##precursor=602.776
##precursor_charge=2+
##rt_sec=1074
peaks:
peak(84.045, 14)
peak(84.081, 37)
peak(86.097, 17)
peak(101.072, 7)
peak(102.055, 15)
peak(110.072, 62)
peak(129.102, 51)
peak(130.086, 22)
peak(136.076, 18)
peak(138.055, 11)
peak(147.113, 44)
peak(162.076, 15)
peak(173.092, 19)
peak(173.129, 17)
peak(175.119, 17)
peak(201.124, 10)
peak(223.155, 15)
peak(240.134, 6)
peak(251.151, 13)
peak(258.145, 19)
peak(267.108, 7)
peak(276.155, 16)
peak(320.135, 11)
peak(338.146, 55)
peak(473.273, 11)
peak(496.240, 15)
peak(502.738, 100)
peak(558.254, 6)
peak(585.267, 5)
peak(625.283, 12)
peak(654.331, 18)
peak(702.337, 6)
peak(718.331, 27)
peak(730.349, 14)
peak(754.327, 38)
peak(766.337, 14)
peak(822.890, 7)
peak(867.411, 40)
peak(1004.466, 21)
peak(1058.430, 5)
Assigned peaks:
147.113	y1 +K
276.155	y2 +E
496.240	y4 +GY
625.283	y5 +E
754.327	y6 +E
867.411	y7 +I
1004.466	y8 +H
502.738	y8^2+
338.146	b3 +AEH
766.337	b7
129.102	y1-H2O
130.086	y1-NH3
258.145	y2-H2O
558.254	y9-H2O^2+
320.135	b3-H2O
173.092	a2
223.155	internal HI-CO
251.151	internal HI
267.108	internal EH
84.045	immonium E-H2O
84.081	immonium K-NH3
86.097	immonium L/I
102.055	immonium E
110.072	immonium H
136.076	immonium Y
Proposed sequence: AEHIEEGYEK - high
Calculated mass: 1203.5408 Da; Explained intensity: 79%; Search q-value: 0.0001

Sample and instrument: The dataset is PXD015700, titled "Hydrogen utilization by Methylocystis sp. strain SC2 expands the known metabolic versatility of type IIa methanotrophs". The sample under study is from Methylocystis hydrogenophila. Sample details: strain: SC2; material: cells. Digestion enzyme: trypsin. MS used: Q Exactive.